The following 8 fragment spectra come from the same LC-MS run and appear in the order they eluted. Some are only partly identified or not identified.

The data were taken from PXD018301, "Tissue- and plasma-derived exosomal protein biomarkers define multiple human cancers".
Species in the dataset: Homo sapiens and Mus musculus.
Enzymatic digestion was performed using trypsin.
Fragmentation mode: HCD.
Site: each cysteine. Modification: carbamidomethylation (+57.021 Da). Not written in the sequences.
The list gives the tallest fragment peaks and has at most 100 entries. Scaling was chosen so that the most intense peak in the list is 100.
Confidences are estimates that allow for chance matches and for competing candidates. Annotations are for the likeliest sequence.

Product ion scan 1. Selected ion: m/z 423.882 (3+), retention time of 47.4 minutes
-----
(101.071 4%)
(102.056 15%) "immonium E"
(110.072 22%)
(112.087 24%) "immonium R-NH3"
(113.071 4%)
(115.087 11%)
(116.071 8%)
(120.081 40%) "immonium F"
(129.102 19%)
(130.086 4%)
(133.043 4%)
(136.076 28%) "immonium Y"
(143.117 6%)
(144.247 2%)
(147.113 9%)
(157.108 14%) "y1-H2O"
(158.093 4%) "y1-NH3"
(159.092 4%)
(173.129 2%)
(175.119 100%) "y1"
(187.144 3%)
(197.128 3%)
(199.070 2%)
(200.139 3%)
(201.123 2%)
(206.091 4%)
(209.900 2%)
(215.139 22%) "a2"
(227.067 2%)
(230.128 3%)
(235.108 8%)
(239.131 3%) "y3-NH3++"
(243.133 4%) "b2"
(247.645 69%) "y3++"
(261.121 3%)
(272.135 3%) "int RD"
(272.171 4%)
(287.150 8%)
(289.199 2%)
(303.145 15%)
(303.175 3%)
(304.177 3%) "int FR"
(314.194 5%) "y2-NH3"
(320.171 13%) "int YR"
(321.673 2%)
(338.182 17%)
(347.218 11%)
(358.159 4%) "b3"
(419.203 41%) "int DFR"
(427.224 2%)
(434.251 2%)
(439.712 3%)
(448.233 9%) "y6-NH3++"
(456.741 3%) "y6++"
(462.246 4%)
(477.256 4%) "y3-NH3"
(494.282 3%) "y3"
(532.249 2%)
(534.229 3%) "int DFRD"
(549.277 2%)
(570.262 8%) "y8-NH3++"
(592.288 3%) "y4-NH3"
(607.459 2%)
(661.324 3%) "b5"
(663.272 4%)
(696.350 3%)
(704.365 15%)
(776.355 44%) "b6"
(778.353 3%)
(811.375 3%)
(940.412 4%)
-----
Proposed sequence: LEDFRDYRR
Probability: 0.40
Lower-ranked matches: none

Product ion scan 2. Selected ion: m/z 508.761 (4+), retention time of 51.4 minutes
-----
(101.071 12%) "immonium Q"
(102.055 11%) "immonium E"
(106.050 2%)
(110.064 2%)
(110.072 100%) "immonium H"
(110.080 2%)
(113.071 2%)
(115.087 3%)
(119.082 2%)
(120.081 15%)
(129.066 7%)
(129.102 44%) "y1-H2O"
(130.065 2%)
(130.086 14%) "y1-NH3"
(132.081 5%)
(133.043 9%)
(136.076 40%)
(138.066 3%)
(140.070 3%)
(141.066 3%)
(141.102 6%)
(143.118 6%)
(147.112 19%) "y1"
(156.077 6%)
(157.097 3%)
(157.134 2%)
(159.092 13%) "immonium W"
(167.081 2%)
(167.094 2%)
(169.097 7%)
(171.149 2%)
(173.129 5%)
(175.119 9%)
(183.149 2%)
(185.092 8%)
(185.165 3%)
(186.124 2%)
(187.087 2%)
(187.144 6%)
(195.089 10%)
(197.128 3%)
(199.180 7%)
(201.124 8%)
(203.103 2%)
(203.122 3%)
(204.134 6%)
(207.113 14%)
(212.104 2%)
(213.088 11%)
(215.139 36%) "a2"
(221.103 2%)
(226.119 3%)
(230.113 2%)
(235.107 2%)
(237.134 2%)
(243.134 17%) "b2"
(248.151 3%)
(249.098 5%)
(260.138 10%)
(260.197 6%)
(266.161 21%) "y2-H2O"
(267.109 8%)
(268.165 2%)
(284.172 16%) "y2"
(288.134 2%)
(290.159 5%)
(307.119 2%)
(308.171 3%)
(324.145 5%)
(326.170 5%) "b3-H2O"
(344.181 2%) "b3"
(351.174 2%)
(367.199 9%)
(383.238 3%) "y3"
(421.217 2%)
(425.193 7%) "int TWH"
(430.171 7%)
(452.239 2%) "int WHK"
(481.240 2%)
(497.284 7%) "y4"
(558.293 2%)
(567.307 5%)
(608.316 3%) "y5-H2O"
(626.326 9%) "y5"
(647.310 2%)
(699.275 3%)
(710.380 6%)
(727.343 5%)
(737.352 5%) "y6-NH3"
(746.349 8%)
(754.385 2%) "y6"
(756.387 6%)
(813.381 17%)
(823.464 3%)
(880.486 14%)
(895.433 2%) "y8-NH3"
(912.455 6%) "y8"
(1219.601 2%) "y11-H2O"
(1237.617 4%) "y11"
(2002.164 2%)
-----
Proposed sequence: IETWHKPDLGTQENVHK
Probability: 0.99
Lower-ranked matches: none
Mods: none

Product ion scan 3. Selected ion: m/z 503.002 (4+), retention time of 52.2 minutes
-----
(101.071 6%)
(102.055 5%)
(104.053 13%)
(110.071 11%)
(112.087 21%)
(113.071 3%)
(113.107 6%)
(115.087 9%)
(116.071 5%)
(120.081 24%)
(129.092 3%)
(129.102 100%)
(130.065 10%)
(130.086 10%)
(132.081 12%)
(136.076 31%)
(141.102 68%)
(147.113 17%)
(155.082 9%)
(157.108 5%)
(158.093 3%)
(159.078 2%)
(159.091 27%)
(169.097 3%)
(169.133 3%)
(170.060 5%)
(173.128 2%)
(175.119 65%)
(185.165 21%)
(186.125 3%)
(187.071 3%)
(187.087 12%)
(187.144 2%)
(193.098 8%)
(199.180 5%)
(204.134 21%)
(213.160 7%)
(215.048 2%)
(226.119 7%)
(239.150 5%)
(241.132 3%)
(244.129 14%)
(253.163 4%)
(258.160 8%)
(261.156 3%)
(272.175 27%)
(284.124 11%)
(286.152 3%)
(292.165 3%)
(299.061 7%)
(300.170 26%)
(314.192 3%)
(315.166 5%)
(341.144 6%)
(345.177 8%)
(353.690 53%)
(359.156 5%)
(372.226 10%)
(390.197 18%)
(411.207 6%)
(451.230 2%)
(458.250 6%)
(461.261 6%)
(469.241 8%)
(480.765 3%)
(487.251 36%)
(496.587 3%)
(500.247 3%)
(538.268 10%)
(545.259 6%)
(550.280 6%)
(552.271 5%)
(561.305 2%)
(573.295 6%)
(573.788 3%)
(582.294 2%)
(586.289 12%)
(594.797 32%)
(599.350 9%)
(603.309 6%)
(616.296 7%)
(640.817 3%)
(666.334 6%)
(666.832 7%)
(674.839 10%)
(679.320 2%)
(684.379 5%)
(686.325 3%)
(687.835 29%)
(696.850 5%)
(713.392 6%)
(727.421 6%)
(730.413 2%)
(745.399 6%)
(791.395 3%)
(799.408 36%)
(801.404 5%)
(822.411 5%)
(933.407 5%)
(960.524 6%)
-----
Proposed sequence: no confident match

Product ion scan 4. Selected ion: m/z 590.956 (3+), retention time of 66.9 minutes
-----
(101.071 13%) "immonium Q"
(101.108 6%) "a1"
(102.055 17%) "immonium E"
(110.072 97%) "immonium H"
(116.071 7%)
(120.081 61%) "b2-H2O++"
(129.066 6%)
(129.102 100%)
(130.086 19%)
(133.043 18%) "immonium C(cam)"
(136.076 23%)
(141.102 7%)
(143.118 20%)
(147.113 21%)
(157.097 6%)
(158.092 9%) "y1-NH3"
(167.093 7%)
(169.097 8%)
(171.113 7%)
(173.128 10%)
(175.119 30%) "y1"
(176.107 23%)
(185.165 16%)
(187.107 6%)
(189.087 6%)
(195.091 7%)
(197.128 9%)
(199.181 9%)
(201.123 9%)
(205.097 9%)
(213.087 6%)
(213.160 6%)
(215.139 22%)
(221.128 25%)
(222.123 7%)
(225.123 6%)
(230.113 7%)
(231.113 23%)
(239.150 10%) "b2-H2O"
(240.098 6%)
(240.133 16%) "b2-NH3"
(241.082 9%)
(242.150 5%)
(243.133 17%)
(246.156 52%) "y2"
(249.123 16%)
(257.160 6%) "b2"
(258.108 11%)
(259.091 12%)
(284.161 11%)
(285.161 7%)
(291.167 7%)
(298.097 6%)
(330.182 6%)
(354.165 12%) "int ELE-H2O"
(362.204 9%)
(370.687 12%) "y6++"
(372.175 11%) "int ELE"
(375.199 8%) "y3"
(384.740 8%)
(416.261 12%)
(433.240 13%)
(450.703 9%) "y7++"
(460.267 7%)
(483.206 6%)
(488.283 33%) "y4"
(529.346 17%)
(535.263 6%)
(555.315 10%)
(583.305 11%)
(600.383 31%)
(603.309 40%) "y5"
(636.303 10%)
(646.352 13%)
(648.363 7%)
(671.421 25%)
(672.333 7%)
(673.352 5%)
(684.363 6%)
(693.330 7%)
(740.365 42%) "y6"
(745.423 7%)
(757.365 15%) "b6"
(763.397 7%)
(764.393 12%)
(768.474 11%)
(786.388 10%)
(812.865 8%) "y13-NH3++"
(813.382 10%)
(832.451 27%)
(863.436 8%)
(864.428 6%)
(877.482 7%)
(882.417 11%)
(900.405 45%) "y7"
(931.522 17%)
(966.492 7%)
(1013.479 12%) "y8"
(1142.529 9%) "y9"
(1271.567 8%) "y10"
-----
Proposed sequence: KQELEEICHDLEAR at M+1
Probability: 0.90
Lower-ranked matches: none
Mods: only the fixed ones

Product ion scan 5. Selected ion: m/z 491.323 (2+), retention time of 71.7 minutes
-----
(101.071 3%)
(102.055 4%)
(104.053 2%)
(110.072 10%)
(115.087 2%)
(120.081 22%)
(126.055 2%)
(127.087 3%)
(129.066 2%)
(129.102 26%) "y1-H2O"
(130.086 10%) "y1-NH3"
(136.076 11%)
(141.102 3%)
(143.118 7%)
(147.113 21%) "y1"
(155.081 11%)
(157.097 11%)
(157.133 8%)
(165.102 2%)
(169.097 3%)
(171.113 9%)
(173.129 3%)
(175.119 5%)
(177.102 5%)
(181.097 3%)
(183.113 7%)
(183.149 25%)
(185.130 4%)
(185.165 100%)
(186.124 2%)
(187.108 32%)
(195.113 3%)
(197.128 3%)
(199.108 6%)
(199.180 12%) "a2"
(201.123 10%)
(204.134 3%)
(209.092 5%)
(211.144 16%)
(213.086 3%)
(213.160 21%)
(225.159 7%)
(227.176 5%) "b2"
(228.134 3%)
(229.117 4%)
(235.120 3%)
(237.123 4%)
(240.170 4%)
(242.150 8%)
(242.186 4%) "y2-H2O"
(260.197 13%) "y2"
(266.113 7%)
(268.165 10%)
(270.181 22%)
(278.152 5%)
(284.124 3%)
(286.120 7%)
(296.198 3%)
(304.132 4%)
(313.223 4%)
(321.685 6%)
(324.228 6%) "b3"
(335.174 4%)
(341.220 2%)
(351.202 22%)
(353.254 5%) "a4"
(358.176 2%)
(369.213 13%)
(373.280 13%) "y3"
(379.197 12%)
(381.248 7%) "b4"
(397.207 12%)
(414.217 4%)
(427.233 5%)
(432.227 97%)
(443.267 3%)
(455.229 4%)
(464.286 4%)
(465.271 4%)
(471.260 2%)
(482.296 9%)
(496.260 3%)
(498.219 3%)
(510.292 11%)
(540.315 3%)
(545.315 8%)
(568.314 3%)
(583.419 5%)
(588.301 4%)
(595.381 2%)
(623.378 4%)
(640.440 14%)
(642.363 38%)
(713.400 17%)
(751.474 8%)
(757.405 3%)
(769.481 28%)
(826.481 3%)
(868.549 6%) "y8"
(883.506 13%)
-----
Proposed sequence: LLPGDIILK
Probability: 0.85
Lower-ranked matches: none
Mods: none
Likely interfering peptide: VGLAPLPGMK (2+, m/z 491.79): 157.097 [b2]; 270.181 [b3]; 278.152 [y2]; 335.174 [y3]; 341.220 [b4]; 432.227 [y4]; 545.315 [y5]; 642.363 [y6]; 713.400 [y7]; 826.481 [y8]; 883.506 [y9]

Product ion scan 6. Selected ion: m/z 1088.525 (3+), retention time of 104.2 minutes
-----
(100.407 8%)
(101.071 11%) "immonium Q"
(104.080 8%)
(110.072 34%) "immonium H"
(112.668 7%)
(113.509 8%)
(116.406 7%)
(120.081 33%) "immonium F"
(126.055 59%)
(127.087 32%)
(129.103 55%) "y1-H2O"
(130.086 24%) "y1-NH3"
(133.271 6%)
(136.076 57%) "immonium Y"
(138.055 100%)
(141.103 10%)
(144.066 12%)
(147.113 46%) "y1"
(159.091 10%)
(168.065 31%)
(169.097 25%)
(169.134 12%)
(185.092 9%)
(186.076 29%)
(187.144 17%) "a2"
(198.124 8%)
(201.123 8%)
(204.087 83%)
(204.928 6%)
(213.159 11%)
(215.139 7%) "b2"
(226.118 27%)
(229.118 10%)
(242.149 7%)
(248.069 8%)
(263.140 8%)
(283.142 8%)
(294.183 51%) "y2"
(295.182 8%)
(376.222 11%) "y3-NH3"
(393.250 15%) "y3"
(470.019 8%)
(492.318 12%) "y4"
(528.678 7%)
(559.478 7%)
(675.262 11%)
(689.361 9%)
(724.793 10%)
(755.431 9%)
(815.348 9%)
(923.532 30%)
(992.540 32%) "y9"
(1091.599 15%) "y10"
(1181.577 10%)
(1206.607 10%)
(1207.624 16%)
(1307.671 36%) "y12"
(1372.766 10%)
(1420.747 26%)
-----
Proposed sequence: LTPPVQEEMGHCDSVYLSEVGDTQVVVFK
Probability: 0.90
Lower-ranked matches: none
Mods: only the fixed ones

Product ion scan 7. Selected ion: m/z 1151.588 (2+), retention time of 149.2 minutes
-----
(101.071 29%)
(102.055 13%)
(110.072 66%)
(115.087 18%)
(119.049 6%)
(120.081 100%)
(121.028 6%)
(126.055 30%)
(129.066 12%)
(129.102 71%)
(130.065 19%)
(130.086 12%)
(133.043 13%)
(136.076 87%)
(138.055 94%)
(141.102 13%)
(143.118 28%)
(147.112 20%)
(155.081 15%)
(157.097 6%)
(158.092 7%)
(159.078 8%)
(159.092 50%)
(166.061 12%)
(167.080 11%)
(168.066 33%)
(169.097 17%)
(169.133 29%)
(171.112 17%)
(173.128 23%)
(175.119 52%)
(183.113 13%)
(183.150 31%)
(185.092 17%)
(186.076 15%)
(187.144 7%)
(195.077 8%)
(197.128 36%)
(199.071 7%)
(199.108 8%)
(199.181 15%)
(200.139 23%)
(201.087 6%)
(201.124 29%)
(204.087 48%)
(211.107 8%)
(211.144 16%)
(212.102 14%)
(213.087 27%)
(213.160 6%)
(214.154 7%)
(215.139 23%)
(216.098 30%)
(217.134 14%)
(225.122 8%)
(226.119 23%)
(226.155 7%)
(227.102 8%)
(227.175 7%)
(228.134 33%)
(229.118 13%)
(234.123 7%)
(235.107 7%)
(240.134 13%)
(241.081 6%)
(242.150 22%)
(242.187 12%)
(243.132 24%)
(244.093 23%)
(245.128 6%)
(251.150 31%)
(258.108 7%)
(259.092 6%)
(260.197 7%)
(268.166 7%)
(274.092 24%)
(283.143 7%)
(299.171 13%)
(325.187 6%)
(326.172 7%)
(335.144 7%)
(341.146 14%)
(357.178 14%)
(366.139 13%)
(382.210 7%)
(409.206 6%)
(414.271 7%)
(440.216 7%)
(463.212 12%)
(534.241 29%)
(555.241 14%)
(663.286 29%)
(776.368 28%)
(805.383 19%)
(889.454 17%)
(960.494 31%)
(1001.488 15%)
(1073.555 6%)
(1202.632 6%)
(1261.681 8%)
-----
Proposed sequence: none found

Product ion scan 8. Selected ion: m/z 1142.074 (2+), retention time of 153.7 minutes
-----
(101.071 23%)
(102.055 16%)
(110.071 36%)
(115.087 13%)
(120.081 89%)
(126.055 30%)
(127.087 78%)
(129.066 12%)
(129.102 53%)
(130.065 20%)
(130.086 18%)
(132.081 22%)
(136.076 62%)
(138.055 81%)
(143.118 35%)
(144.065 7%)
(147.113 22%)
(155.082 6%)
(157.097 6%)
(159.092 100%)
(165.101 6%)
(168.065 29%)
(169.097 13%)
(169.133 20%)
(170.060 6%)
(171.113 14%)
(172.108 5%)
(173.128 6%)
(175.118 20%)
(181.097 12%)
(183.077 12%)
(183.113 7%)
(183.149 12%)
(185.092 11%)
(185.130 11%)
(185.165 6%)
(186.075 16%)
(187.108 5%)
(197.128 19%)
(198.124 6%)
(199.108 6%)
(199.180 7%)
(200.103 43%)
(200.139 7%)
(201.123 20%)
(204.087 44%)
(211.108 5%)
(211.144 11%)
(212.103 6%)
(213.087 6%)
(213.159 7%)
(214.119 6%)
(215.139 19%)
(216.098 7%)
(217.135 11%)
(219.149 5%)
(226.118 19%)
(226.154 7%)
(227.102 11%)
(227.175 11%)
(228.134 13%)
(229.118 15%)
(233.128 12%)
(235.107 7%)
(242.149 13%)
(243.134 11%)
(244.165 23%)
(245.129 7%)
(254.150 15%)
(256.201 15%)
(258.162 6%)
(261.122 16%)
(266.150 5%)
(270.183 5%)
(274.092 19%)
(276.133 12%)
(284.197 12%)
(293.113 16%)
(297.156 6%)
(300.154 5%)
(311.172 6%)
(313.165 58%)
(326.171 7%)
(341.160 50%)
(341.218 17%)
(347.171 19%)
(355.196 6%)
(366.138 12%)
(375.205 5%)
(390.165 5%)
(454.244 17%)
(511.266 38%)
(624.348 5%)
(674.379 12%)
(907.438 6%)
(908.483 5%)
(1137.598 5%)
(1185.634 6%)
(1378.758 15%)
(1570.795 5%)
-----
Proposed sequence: none found